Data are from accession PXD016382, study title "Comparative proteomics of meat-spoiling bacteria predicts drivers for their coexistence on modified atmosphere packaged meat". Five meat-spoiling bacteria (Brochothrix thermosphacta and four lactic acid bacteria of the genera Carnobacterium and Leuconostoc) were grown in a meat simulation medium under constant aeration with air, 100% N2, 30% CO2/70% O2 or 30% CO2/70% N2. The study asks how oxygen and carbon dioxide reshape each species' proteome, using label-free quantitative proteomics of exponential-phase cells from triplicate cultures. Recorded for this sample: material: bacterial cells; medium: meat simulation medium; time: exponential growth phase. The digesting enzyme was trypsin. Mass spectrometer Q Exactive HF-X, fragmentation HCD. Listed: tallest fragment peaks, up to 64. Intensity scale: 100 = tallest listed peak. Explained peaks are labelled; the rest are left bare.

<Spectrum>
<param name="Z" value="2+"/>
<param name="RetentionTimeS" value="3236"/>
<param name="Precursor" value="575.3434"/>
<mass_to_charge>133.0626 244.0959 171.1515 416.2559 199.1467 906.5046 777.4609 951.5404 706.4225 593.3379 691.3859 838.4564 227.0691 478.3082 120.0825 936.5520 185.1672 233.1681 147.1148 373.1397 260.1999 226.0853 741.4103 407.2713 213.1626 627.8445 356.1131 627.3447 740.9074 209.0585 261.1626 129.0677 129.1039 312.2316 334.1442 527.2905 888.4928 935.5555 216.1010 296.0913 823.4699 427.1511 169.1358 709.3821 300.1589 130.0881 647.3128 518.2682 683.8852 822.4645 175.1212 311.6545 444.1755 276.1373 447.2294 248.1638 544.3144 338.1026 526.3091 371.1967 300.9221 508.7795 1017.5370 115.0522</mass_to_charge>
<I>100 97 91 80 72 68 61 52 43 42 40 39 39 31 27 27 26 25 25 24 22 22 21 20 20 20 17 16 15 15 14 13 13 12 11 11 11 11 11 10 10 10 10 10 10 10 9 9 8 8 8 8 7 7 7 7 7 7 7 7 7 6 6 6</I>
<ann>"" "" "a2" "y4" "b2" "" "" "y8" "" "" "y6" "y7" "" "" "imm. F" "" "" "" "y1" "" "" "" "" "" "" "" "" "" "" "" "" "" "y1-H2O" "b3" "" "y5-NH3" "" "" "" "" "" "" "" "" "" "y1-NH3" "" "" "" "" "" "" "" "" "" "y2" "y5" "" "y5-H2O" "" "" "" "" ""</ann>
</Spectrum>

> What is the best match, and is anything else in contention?
VVLFFQPATK
Assignment confidence: very high, 99%

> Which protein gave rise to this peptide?
YdhG-like domain-containing protein (KIJ07_01085, A0ABS7V0X7, Leuconostoc gelidum), residues 79 to 88 (shared; other genes: 3).